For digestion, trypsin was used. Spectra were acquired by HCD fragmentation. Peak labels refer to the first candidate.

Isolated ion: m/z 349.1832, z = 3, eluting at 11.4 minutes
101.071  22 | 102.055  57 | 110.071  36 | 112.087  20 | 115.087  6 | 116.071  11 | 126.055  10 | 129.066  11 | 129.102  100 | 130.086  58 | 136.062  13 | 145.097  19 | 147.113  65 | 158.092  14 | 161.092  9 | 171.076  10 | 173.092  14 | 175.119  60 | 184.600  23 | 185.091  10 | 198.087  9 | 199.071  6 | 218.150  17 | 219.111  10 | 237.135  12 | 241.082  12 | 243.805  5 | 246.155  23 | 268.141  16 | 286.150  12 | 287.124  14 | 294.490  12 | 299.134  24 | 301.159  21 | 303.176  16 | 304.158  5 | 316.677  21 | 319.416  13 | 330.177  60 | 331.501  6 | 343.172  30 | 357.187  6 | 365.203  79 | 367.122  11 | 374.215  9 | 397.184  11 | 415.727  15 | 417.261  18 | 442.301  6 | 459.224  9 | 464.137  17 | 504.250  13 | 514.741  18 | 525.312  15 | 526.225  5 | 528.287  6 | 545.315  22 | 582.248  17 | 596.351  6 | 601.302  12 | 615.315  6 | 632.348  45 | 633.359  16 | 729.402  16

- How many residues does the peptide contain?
  A total of 9 residues.

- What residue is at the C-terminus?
  Lysine (K)

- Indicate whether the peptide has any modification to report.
  No, nothing to report.

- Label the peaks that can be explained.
  y1 (147.113); y4 (545.315); y5 (632.348); y5²⁺ (316.677); y6 (729.402); y6²⁺ (365.203); y6³⁺ (243.805); y7²⁺ (415.727); y1-H2O (129.102); y1-NH3 (130.086); y4-NH3 (528.287); y5-NH3 (615.315); b2-H2O (198.087); b2-NH3 (199.071); b3-H2O (299.134); a1 (101.071); immonium R-NH3 (112.087)

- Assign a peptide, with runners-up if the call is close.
  QSTPSQNRK - near certain, 99%